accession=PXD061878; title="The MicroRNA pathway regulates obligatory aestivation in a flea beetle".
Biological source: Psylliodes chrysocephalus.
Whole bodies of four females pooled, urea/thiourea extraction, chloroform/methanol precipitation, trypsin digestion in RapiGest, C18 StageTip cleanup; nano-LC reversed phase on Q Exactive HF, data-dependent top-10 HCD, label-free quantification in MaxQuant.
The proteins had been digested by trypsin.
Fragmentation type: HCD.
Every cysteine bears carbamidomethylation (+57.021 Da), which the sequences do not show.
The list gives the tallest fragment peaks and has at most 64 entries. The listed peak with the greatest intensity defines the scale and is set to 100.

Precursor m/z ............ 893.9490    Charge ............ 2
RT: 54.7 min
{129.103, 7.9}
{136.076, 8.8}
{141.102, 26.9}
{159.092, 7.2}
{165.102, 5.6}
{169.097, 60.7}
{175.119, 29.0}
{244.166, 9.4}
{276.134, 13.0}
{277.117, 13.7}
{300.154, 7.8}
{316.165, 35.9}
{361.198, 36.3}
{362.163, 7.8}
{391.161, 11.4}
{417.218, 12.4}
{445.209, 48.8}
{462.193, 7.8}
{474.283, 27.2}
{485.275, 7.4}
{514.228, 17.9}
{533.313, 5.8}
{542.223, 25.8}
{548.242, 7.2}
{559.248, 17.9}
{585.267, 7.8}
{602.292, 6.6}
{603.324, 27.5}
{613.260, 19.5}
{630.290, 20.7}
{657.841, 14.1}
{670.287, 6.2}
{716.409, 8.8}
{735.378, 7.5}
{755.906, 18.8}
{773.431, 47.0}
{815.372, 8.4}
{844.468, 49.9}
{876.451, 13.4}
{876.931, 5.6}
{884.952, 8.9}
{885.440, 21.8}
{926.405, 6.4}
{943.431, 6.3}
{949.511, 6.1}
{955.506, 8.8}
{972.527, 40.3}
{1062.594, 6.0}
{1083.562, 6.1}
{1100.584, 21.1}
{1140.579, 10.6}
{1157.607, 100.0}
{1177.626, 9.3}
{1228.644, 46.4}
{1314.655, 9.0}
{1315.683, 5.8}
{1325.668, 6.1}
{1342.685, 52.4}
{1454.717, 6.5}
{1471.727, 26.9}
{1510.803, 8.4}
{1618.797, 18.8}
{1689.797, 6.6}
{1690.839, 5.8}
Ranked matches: {"PAFENAGQQAGLEIWR": "99%"}
Modified residues: none
Formula: C80H119N23O24
Calculated monoisotopic mass: 1785.8798 Da
Share of listed intensity explained: 79%
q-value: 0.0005
Protein's organism: Psylliodes chrysocephalus
Neutral mass: 1785.883 Da
Cleavage: one end was not made by the enzyme
Labelled peaks: 141.10 -> a2; 159.09 -> imm(W); 169.10 -> b2; 175.12 -> y1; 277.12 -> FE internal; 300.15 -> GLE internal; 316.17 -> b3; 361.20 -> y2; 391.16 -> FEN internal; 445.21 -> b4; 474.28 -> y3; 542.22 -> b5-17; 559.25 -> b5; 602.29 -> a6; 603.32 -> y4; 613.26 -> b6-17; 630.29 -> b6; 670.29 -> b7-17; 716.41 -> y5; 773.43 -> y6; 815.37 -> b8; 844.47 -> y7; 885.44 -> precursor-17^2+; 926.41 -> b9-17; 943.43 -> b9; 955.51 -> y8-17; 972.53 -> y8; 1083.56 -> y9-17; 1100.58 -> y9; 1140.58 -> y10-17; 1157.61 -> y10; 1228.64 -> y11; 1325.67 -> y12-17; 1342.69 -> y12; 1471.73 -> y13; 1618.80 -> y14